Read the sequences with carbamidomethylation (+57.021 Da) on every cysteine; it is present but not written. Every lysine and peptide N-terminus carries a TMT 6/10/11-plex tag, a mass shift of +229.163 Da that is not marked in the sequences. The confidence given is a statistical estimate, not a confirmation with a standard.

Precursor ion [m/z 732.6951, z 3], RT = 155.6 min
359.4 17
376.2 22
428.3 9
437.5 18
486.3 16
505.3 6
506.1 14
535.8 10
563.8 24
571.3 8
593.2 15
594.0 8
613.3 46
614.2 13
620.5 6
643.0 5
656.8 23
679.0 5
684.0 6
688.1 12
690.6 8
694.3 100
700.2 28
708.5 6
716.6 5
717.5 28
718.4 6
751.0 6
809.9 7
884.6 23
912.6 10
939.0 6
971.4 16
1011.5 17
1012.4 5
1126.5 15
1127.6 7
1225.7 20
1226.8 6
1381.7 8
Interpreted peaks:
mz,ion
376.2,y1
428.3,a2
437.5,y6-H3PO4(2+)
486.3,y6(2+)
505.3,y2
506.1,b7(2+)
535.8,y7(2+)
563.8,b8(2+)
571.3,b3
593.2,y8(2+)
613.3,b9(2+)
620.5,y3
643.0,y9(2+)
656.8,b10(2+)
717.5,y4
718.4,y4+i
884.6,y5
912.6,b6
971.4,y6
1011.5,b7
1012.4,b7+i
1126.5,b8
1127.6,b8+i
1225.7,b9
1226.8,b9+i
1381.7,b11-H3PO4
Proposed peptides:
1. LLDPEDVDVSS[+79.9663]PDEK (confidence 98%)
Cleavages seen: 10 of 14
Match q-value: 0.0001
Precursor neutral mass: 2195.063 Da

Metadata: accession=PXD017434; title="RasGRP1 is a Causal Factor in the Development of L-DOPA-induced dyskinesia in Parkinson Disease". The sample derives from Mus musculus. Sample details: material: striatum; treatment: L-DOPA; extract: phosphopeptide enrichment (Fe-NTA). Protease for the digest: trypsin. Instrument: Orbitrap Fusion, CID. Fragment m/z values are accurate only to about 0.5.